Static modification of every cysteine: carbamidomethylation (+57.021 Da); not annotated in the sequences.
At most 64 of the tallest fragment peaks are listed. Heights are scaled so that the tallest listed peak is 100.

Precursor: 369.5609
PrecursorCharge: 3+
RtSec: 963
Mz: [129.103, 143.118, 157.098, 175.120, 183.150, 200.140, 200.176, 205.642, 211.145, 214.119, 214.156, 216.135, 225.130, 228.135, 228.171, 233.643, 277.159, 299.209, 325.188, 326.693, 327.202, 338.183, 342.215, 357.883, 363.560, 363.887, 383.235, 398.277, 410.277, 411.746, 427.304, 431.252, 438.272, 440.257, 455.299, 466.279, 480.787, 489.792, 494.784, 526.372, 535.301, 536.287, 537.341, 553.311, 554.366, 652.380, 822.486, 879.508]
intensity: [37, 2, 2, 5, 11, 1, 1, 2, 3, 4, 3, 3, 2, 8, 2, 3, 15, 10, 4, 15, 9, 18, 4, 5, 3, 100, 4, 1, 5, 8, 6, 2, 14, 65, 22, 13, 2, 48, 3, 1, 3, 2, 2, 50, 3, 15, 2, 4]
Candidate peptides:
1) KVGGIVSKYR (prob. 0.99)
Modifications: none
Chemical formula: C50H87N15O13
Monoisotopic mass: 1105.6608 Da
Mass error: +0.1 ppm
Backbone bonds with an ion: 9 of 9
Order not fixed by the main ion series: none
Annotated peaks: 175.120 y1; 338.183 y2; 466.279 y3; 233.643 y3²⁺; 553.311 y4; 277.159 y4²⁺; 652.380 y5; 326.693 y5²⁺; 383.235 y6²⁺; 822.486 y7; 411.746 y7²⁺; 879.508 y8; 440.257 y8²⁺; 489.792 y9²⁺; 228.171 b2; 342.215 b4; 455.299 b5; 554.366 b6; 225.130 y3-NH3²⁺; 535.301 y4-H2O; 536.287 y4-NH3; 431.252 y8-H2O²⁺; 480.787 y9-H2O²⁺; 211.145 b2-NH3; 325.188 b4-NH3; 438.272 b5-NH3; 537.341 b6-NH3; 200.176 a2; 427.304 a5; 526.372 a6; 363.560 parent-H2O³⁺; 363.887 parent-NH3³⁺; 129.103 int VG-CO; 157.098 int VG; 214.119 int VGG; 216.135 int SK; 228.135 int GGI; 327.202 int VGGI

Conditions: Experimental condition: run type: standard. Fragmentation was done with HCD. The sample consists of synthetic peptides.